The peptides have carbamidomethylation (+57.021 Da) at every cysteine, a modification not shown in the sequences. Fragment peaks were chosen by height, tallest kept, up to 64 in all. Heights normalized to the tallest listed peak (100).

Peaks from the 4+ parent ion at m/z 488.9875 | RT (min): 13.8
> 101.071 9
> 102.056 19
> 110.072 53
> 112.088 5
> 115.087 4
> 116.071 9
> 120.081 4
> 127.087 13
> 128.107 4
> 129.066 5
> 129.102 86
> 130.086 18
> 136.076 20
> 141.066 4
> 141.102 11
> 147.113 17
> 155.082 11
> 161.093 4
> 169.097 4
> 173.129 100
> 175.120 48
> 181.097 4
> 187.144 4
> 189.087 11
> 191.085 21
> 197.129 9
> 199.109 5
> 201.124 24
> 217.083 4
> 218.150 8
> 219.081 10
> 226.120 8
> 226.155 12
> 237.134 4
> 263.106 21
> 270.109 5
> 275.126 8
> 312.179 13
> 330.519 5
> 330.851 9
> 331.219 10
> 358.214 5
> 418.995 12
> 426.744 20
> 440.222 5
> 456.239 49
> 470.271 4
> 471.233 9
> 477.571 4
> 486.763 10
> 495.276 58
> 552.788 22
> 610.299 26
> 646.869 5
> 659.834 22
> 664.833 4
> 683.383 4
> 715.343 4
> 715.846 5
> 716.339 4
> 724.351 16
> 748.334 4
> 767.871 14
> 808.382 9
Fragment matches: 175.12: y1 +R; 331.22: y2 +R; 358.21: y6²⁺; 426.74: y7²⁺ +H; 495.28: y8²⁺ +H; 330.52: y8³⁺; 552.79: y9²⁺ +D; 610.30: y10²⁺ +D; 659.83: y11²⁺ +V; 440.22: y11³⁺; 724.35: y12²⁺ +E; 767.87: y13²⁺ +S; 201.12: b2 +SL; 486.76: y8-NH3²⁺; 715.34: y12-H2O²⁺; 715.85: y12-NH3²⁺; 716.34: b7-H2O; 173.13: a2; 189.09: internal SE-CO; 191.09: internal M[Oxidation]A-CO; 217.08: internal SE; 219.08: internal M[Oxidation]A; 275.13: internal HH; 470.27: internal AIER; 102.06: imm. E; 110.07: imm. H; 112.09: imm. R-NH3
Candidate sequences:
1) SLM[Oxidation]ASEVDDHHAAIERR (confidence 99%)
Calculated monoisotopic mass: 1951.9170 Da; Precursor mass error: +2.0 ppm; Intensity explained: 56%; Source protein: Ninein (NIN, Q8N4C6); Position in protein: 398-414; Observed mass: 1951.921 Da; Order taken from the database: S1-L2, M3-A4, A12-E15

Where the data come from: The sample is from Homo sapiens. The sample: material: purified centrosomes; extract: centrosome fraction; method: nanoLC-MS/MS, Q Exactive. Digestion: trypsin. Peptides were fragmented with HCD.